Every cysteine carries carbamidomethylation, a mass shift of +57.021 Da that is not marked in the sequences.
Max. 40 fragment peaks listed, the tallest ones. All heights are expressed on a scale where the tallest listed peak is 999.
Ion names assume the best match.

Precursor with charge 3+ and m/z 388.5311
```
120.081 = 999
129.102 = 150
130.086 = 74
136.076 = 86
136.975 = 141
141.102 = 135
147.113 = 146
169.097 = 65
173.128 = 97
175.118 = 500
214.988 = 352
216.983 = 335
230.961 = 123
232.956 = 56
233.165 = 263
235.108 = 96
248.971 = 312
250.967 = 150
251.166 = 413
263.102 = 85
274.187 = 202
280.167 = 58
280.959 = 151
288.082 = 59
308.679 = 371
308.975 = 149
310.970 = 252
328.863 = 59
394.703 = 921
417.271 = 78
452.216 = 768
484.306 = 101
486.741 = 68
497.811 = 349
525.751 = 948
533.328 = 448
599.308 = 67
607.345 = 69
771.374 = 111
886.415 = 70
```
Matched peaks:
- y1, 175.118
- y4(2+), 251.166
- y5(2+), 308.679
- y7(2+), 394.703
- y8(2+), 452.216
- y9(2+), 525.751
- y7-NH3, 771.374
- a2, 233.165
- internal-FD-CO, 235.108
- internal-FD, 263.102
- internal-DGD, 288.082
- F immonium, 120.081
Likeliest peptide: IFDGDDAVRR
Estimated confidence: 99%
Modified residues: none | Matched intensity: 56% | Bonds covered: 6 of 9 | Species: Homo sapiens | Neutral mass: 1162.571 Da

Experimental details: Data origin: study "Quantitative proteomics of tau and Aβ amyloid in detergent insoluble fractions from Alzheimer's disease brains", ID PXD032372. Sampled organism(s): Homo sapiens. Conditions of this sample: material: frontal cortex; clinical group: Alzheimer's disease. The peptides come from proteins digested with trypsin. Instrument = Orbitrap Eclipse; fragmentation = HCD.